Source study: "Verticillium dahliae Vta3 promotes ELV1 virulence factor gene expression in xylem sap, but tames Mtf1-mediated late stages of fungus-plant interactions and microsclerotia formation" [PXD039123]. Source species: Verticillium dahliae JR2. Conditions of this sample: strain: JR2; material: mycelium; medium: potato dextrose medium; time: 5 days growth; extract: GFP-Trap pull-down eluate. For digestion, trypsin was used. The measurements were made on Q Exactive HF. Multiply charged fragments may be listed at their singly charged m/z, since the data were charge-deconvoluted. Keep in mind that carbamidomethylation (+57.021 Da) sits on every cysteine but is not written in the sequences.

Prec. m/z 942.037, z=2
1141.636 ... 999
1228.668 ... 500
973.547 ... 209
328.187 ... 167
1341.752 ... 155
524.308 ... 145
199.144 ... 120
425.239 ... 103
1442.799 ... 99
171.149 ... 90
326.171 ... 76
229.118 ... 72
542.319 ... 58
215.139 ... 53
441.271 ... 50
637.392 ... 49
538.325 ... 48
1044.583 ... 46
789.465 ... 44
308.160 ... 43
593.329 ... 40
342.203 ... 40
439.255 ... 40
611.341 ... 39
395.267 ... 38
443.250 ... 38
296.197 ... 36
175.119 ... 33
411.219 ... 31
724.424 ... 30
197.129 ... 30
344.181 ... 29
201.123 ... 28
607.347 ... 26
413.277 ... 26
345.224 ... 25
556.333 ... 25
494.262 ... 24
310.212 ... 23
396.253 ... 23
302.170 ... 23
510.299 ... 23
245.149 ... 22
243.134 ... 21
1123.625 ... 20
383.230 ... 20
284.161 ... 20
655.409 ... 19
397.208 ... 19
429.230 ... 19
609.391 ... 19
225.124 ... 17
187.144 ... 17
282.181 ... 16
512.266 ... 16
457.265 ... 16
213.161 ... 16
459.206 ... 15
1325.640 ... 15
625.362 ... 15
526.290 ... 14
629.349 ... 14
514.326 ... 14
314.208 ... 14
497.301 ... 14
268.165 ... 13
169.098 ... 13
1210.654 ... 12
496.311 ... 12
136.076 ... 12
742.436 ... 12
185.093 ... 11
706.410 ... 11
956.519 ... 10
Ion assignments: 175.12 [y1]; 345.22 [y3]; 789.47 [y7]; 973.55 [y9]; 1044.58 [y10]; 1141.64 [y11]; 1228.67 [y12]; 1341.75 [y13]; 1442.80 [y14]; 199.14 [b2]; 328.19 [b3]; 441.27 [b4]; 542.32 [b5]; 742.44 [b7]; 956.52 [y9-NH3]; 1123.63 [y11-H2O]; 1210.65 [y12-H2O]; 524.31 [b5-H2O]; 637.39 [b6-H2O]; 724.42 [b7-H2O]; 171.15 [a2]; 413.28 [a4]; 514.33 [a5]; 169.10 [internal-PA]; 185.09 [internal-SP]; 187.14 [internal-LT-CO]; 197.13 [internal-LT-H2O]; 201.12 [internal-LS]; 215.14 [internal-LT]; 225.12 [internal-EL-H2O]; 229.12 [internal-VE]; 243.13 [internal-EL]; 284.16 [internal-TLS-H2O]; 302.17 [internal-TLS]; 326.17 [internal-ELT-H2O]; 342.20 [internal-VEL]; 344.18 [internal-ELT]; 443.25 [internal-VELT]; 457.27 [internal-ELTL]
Peptide candidates:
* VVELTLSPAPSPSFLGLR - 99%
Modifications: none; Share of listed intensity explained: 80%; Backbone bonds with an ion: 11 of 17; Observed mass: 1882.059 Da; Order not shown by the fragments: P10-S11, P12-L15, G16-L17